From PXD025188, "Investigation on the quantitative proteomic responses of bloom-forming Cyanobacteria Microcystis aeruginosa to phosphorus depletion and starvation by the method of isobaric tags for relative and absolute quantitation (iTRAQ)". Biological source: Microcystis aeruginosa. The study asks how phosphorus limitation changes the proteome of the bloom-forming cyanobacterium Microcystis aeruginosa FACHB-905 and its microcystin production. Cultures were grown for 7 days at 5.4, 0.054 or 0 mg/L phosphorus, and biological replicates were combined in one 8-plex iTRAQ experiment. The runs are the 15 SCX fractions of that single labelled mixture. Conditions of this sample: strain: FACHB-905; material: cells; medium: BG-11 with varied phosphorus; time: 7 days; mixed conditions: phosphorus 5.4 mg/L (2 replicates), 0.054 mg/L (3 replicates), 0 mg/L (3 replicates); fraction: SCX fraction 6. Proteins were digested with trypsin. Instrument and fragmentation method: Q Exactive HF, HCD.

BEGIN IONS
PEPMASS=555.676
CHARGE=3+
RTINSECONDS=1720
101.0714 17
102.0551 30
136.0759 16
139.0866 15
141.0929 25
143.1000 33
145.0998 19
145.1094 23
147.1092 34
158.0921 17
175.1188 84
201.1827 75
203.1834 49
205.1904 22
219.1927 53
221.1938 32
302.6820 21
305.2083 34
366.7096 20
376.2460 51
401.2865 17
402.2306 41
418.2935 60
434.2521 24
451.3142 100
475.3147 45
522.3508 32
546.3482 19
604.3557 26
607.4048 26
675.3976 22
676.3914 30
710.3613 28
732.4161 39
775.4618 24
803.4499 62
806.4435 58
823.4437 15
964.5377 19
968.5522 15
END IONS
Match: (itraq8)-AVEQALAAGVK(itraq8)
Posterior probability: 99%
PTMs: an iTRAQ 8-plex tag on the N-terminus and an iTRAQ 8-plex tag on K11
Bonds covered: 7 of 10
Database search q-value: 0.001
Order not fixed by the main ion series: L6-A8, G9-V10
Fragment assignments:
* 101.07 = imm. Q
* 102.06 = imm. E
* 305.21 = intact tag
* 376.25 = b1+
* 451.31 = y1+
* 475.31 = b2+
* 604.36 = b3+
* 607.40 = y3+
* 732.42 = b4+
* 803.45 = b5+